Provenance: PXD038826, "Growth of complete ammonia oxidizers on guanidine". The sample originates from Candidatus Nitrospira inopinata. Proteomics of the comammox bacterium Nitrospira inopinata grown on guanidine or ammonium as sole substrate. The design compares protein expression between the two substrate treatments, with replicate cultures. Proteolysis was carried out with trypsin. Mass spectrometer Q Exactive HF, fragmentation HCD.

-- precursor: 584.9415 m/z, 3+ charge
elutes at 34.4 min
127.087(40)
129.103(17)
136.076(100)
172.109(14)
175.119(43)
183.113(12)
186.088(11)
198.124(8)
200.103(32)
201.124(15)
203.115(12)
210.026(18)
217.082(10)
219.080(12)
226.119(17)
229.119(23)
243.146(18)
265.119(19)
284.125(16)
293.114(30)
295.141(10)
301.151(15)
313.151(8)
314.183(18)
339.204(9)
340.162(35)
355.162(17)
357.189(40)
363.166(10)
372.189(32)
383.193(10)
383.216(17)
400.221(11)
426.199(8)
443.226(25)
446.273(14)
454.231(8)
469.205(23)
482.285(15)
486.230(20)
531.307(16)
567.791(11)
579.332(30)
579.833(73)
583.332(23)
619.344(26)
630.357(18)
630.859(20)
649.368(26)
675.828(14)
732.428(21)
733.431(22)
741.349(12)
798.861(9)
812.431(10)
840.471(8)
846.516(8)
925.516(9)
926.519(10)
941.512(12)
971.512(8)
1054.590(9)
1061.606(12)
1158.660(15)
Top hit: unknown
Neutral mass: 1751.803 Da